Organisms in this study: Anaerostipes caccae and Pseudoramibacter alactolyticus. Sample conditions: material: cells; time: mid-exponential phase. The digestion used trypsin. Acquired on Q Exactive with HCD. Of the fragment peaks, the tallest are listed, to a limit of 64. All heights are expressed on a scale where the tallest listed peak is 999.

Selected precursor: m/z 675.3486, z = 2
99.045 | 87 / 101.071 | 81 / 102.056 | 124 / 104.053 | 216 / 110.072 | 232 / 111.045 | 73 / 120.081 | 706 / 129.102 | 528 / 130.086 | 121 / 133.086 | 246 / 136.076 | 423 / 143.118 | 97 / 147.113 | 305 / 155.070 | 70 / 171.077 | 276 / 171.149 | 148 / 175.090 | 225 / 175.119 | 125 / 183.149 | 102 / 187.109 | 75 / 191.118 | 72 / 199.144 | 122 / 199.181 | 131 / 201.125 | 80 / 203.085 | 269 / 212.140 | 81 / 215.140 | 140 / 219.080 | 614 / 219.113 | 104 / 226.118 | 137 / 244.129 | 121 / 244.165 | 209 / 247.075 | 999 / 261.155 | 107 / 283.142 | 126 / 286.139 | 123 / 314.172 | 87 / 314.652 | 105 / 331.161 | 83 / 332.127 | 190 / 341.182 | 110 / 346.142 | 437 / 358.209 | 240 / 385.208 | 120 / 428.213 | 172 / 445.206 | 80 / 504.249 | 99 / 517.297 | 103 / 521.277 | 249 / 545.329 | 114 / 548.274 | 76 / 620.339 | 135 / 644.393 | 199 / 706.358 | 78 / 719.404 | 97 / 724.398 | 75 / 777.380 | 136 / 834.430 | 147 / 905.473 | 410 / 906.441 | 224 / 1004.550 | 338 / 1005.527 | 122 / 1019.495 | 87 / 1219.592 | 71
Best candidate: DMVVADVVYNPK [probable]
Calculated monoisotopic mass: 1348.6697 Da | Bond coverage: 10 of 11 | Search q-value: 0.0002 | Protein: Shikimate dehydrogenase (NADP(+)) (aroE, B0ME96) | Location: 229-240 | Species: Anaerostipes caccae | Neutral mass: 1348.683 Da
Labelled peaks:
immonium M	104.053
y1-H2O	129.102
y1-NH3	130.086
immonium Y	136.076
y1	147.113
int. VV-CO	171.149
int. VV	199.144
a2	219.080
y2	244.165
b2	247.075
int. VAD	286.139
int. DVV	314.172
y3-NH3	341.182
b3	346.142
y3	358.209
int. VVAD	385.208
b4	445.206
y4-NH3	504.249
y4	521.277
y5	620.339
y6	719.404
y7	834.430
y8	905.473
y9	1004.550